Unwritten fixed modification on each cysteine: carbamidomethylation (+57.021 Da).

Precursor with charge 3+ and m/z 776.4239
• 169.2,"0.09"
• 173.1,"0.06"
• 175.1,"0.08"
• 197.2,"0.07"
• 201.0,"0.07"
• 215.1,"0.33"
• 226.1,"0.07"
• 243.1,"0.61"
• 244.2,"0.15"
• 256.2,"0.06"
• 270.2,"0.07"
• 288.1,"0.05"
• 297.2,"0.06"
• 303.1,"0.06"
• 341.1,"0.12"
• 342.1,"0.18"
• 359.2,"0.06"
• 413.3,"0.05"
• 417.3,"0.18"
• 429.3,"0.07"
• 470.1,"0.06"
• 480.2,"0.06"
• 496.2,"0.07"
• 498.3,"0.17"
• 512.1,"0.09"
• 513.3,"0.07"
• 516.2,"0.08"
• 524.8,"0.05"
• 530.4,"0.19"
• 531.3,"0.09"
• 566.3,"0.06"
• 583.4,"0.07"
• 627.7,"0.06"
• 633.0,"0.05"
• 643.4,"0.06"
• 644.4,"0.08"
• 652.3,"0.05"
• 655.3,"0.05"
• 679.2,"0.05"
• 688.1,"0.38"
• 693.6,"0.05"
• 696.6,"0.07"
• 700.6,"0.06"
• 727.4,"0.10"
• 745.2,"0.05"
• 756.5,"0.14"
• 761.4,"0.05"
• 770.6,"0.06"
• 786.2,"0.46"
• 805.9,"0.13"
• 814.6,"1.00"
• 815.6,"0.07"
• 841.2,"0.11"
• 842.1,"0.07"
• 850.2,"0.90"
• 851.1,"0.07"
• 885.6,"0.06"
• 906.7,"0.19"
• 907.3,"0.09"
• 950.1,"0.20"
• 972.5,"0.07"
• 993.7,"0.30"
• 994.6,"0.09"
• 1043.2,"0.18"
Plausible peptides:
1. LEVSSIAGPVSSNNSELILNKR: 99%
Formula: C99H171N29O35; Mass error: +0.3 ppm; Share of listed intensity explained: 66%; Bonds covered: 15 of 21; Residues whose order the peaks leave open: L1-E2, G8-V10, S12-N14, N20-K21
Peak labels:
y1+ 175.1
a2+ 215.1
b2+ 243.1
b3+ 342.1
y3+ 417.3
b4+ 429.3
b5-H2O+ 498.3
b5+ 516.2
y4+ 530.4
y5+ 643.4
y11++ 644.4
y12++ 688.1
y6+ 756.5
y14++ or b16++ 786.2
y15++ 814.6
y16++ 850.2
y7+ 885.6
y17++ 906.7
y18++ 950.1
y8+ 972.5
y19++ 993.7
y20++ 1043.2

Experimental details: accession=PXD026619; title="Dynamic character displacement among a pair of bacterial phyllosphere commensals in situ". Organisms in this study: Rhizobium sp. Leaf68 and Sphingomonas sp. Leaf257. Proteins were proteolysed with trypsin. Precursors were fragmented using HCD; instrument: Orbitrap Fusion. The fragment scans are low resolution (about ±0.5 m/z).